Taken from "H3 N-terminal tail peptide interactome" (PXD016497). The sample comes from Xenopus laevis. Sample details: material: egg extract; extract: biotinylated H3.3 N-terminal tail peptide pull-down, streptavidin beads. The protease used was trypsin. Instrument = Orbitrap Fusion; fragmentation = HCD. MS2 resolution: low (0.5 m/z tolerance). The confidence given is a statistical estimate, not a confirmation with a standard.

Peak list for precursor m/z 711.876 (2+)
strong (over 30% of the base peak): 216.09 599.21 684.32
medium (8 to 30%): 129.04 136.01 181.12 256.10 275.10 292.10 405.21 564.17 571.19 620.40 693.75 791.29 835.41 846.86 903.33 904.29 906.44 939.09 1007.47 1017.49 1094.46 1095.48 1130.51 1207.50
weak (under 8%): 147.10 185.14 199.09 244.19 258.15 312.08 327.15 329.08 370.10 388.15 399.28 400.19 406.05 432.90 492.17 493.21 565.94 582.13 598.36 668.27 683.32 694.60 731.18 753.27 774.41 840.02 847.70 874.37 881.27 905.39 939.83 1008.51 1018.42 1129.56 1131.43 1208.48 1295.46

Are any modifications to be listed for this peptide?
No modification to report.

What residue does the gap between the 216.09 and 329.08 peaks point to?
A residue mass of 113.08, that of leucine or isoleucine (L/I), matches the observed gap of 112.99.

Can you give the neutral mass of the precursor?
Take the m/z, subtract 1.00728, multiply what remains by 2, and you get 1421.737 Da.

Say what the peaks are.
147.10 y1 +K, 493.21 y5, 564.17 y6 +A, 835.41 y9 +SAI, 906.44 y10 +A, 1007.47 y11 +T, 1094.46 y12 +S, 1207.50 y13 +I, 668.27 y14++ +Q, 216.09 b2 +SQ, 329.08 b3 +I, 1017.49 b11, 129.04 y1-H2O, 199.09 b2-NH3, 312.08 b3-NH3, 399.28 b4-NH3, 571.19 b6-NH3, 1008.51 y11 M+1, 1018.42 b11 M+1, 1095.48 y12 M+1, 1208.48 y13 M+1

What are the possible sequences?
* SQISTASAIASTASK | 99%

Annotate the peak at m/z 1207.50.
The peak at m/z 1207.50 is y13: the last 13 residues (ISTASAIASTASK), charge 1+.

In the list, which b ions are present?
b2, b3 and b11.

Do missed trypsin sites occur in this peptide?
No.